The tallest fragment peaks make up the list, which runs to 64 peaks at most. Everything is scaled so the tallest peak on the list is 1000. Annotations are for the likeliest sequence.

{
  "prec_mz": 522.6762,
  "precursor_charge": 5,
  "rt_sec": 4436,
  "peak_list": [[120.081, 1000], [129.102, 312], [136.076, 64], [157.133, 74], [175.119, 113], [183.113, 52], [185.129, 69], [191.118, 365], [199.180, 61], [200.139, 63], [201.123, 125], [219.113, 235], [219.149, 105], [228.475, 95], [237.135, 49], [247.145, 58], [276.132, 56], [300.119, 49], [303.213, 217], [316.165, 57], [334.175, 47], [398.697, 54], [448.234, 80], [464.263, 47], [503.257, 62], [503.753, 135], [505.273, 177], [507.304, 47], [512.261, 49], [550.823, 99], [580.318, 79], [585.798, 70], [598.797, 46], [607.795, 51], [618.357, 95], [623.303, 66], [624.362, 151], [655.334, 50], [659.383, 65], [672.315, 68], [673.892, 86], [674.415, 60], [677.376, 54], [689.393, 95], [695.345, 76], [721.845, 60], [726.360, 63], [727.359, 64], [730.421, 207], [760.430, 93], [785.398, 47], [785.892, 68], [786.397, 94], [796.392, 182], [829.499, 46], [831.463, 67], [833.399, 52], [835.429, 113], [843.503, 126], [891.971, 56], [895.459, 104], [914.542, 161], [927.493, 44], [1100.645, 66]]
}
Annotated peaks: 580.318 = y4+; 695.345 = y5+ +D; 796.392 = y6+ +T; 398.697 = y6++; 895.459 = y7+ +V; 448.234 = y7++; 512.261 = y8++ +Q; 585.798 = y9++ +F; 185.129 = b2+ +IA; 129.102 = y1-H2O+; 503.257 = y8-H2O++; 503.753 = y8-NH3++; 659.383 = b6-H2O+; 655.334 = b11-NH3++; 157.133 = a2+; 120.081 = imm. F; 136.076 = imm. Y
Candidate sequences:
#1 IALHIEKEMFNLFQVTDNRYK (confidence 0.90)
Modified residues: none | Molecular formula: C119H185N31O33S | Precursor mass error: -1.0 ppm | Bond coverage: 7 of 20 | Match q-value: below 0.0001 | Source protein: Death-inducer obliterator 1 (DIDO1, Q9BTC0) | Protein positions: 702-722 | Organism: Homo sapiens

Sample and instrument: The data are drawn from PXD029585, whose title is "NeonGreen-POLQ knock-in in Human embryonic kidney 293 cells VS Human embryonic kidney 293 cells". Species: Homo sapiens. Digestion was done with trypsin. The instrument was Orbitrap Exploris 480, and the fragmentation method was HCD.